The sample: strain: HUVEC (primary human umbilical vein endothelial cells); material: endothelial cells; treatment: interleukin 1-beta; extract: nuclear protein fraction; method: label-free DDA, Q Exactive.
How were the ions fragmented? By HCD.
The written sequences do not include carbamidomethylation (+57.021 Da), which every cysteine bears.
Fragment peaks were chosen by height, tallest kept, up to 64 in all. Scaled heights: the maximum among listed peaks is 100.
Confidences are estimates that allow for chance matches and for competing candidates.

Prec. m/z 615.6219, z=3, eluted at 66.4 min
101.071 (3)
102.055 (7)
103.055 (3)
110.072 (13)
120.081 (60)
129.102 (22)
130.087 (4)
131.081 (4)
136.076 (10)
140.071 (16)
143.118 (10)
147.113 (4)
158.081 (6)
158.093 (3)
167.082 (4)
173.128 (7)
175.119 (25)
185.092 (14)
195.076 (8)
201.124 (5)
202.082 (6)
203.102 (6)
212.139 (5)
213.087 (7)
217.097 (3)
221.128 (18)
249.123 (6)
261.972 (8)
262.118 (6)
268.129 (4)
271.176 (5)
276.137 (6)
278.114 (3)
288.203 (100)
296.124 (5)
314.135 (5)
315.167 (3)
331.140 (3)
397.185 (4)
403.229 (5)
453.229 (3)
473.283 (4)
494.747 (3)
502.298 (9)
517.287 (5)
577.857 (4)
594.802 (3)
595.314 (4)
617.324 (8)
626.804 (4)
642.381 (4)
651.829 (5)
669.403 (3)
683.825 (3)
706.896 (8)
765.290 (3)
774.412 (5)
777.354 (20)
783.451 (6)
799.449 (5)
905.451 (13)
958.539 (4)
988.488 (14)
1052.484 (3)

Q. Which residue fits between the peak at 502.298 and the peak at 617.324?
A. A gap of 115.026 fits aspartate (D), residue mass 115.027.

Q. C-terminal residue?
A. R (arginine).

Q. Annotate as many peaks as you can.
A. a(1) 102.055; imm. F 120.081; y(1)-NH3 158.093; internal-SI-CO 173.128; y(1) 175.119; internal-SI 201.124; internal-NS 202.082; a(2) 203.102; b(2)-H2O 213.087; internal-TF-CO 221.128; internal-TF 249.123; internal-FN 262.118; y(2)-NH3 271.176; internal-M(ox)K 276.137; y(2) 288.203; b(3)-H2O 314.135; internal-NSI 315.167; y(3) 403.229; y(7)++ 453.229; y(4) 502.298; y(10)-CH4SO++ 594.802; y(5) 617.324; y(10)++ 626.804; y(11)-CH4SO++ 651.829; y(11)++ 683.825; y(6) 777.354; y(7) 905.451; y(8)-CH4SO 988.488; y(8) 1052.484

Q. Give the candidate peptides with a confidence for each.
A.
- ETTFNSIM(ox)KCDVDIR (confident, 99%)

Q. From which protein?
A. Actin, cytoplasmic 2 (ACTG1, P63261), residues 276 to 290; the same sequence is also encoded elsewhere (other genes: 2).

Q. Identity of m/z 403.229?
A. The ion at m/z 403.229 is y(3), corresponding to the last 3 residues (DIR), charge 1+.

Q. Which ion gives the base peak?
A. The peak at m/z 288.203 is the ion y(2), which here means the last 2 residues (IR), charge 1+.